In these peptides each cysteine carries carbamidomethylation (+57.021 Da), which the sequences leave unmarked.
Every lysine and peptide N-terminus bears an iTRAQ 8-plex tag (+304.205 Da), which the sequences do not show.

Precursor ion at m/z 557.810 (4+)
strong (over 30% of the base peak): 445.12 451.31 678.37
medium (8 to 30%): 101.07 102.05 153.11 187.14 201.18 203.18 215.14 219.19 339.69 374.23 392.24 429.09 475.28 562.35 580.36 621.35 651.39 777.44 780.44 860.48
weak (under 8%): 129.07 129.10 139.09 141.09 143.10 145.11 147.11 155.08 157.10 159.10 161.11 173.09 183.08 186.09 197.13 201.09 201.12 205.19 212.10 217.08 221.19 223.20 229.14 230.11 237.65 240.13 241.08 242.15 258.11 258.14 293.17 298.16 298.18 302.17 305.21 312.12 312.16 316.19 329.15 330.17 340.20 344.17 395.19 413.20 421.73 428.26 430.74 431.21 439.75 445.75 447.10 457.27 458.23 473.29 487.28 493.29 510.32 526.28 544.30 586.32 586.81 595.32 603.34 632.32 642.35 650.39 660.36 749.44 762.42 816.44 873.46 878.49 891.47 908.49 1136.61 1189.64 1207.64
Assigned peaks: 451.31: y1 | 580.36: y2 | 651.39: y3 | 780.44: y4 | 908.49: y5 | 1136.61: y7 | 392.24: b1 | 493.29: b2 | 621.35: b3 | 678.37: b4 | 777.44: b5 | 878.49: b6 | 1207.64: b9 | 562.35: y2-H2O | 762.42: y4-H2O | 891.47: y5-NH3 | 445.75: y5-H2O++ | 475.28: b2-H2O | 603.34: b3-H2O | 660.36: b4-H2O | 860.48: b6-H2O | 1189.64: b9-H2O | 749.44: a5 | 240.13: internal GVT-H2O | 258.14: internal GVT | 298.18: internal TLT-H2O | 312.16: internal LTD-H2O | 316.19: internal TLT | 329.15: internal QEA | 330.17: internal LTD | 431.21: internal TLTD | 458.23: internal TDLQ | 101.07: imm(Q) | 102.05: imm(E) | 305.21: intact tag
Sequence: STQGVTLTDLQEAEK [0.99]
Mods: only the fixed ones
Formula: C81[13C]14H162N24[15N]2O34
Monoisotopic mass: 2227.2157 Da
Matched intensity: 45%
Measured neutral mass: 2227.211 Da

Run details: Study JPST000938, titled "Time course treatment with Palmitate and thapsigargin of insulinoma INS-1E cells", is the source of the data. The origin of the sample is Rattus rattus. Sample conditions: material: INS-1E insulinoma cells; strain: INS-1E. Peptides were generated by digestion with trypsin. For these measurements the instrument was LTQ Orbitrap Velos and fragmentation was done by HCD.